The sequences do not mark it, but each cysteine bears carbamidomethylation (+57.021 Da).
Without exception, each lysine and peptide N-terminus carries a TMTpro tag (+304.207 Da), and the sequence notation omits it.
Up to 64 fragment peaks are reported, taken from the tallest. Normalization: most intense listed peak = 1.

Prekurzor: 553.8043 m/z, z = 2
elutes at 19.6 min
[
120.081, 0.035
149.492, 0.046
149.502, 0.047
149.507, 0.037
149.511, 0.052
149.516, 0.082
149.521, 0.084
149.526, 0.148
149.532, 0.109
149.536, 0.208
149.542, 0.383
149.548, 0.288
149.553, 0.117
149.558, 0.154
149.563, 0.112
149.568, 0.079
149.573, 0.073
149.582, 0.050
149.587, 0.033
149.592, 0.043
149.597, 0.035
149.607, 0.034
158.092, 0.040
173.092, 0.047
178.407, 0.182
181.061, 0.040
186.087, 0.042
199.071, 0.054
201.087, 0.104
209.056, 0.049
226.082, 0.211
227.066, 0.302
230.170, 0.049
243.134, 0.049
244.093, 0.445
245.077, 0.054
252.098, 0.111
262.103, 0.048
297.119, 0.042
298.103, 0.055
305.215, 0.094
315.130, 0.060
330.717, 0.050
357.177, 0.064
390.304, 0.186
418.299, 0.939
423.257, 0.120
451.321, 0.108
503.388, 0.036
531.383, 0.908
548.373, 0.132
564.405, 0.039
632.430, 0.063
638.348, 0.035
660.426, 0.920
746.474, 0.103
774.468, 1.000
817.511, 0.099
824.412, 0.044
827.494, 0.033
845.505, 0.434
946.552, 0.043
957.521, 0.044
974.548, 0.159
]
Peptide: IIENAEN
Posterior probability: 0.95
Molecular formula: C41[13C]7H80N10[15N]2O17 | Mass error: +0.0 ppm | Explained intensity: 61% | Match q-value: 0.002 | Measured neutral mass: 1105.594 Da | Peptide ends: one end was not made by the enzyme
Peaks accounted for:
[
120.081, 0.035 unassigned
149.492, 0.046 unassigned
149.502, 0.047 unassigned
149.507, 0.037 unassigned
149.511, 0.052 unassigned
149.516, 0.082 unassigned
149.521, 0.084 unassigned
149.526, 0.148 unassigned
149.532, 0.109 unassigned
149.536, 0.208 unassigned
149.542, 0.383 unassigned
149.548, 0.288 unassigned
149.553, 0.117 unassigned
149.558, 0.154 unassigned
149.563, 0.112 unassigned
149.568, 0.079 unassigned
149.573, 0.073 unassigned
149.582, 0.050 unassigned
149.587, 0.033 unassigned
149.592, 0.043 unassigned
149.597, 0.035 unassigned
149.607, 0.034 unassigned
158.092, 0.040 internal NA-CO
173.092, 0.047 internal AE-CO
178.407, 0.182 unassigned
181.061, 0.040 unassigned
186.087, 0.042 internal NA
199.071, 0.054 unassigned
201.087, 0.104 internal AE
209.056, 0.049 unassigned
226.082, 0.211 unassigned
227.066, 0.302 unassigned
230.170, 0.049 unassigned
243.134, 0.049 internal IE
244.093, 0.445 y2-H2O
245.077, 0.054 y2-NH3
252.098, 0.111 unassigned
262.103, 0.048 y2
297.119, 0.042 unassigned
298.103, 0.055 unassigned
305.215, 0.094 whole tag
315.130, 0.060 y3-H2O
330.717, 0.050 unassigned
357.177, 0.064 internal IEN
390.304, 0.186 a1
418.299, 0.939 b1
423.257, 0.120 unassigned
451.321, 0.108 unassigned
503.388, 0.036 a2
531.383, 0.908 b2
548.373, 0.132 unassigned
564.405, 0.039 unassigned
632.430, 0.063 a3
638.348, 0.035 unassigned
660.426, 0.920 b3
746.474, 0.103 a4
774.468, 1.000 b4
817.511, 0.099 a5
824.412, 0.044 unassigned
827.494, 0.033 b5-H2O
845.505, 0.434 b5
946.552, 0.043 a6
957.521, 0.044 b6-NH3
974.548, 0.159 b6
]

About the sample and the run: Taxon: Homo sapiens. The study asks whether O-acetyl-ADP-ribose, a byproduct of sirtuin deacetylation, and related metabolites bind proteins. HCT116 cell lysates were treated with water or each metabolite, heated over a temperature gradient, and the soluble proteome was quantified in one TMTpro multiplex using a proteome integral solubility (PISA) assay. The runs are basic reversed-phase fractions of that single multiplex. Sample conditions: strain: HCT116; material: cell lysate; extract: soluble fraction after 48-58 °C heat gradient; multiplexed treatments: water control, O-acetyl-ADP-ribose, ADP-ribose, nicotinamide, NAD, AMP (1 mM each). Digestion: trypsin. The instrument in this experiment was Orbitrap Fusion Lumos; ions were fragmented by HCD.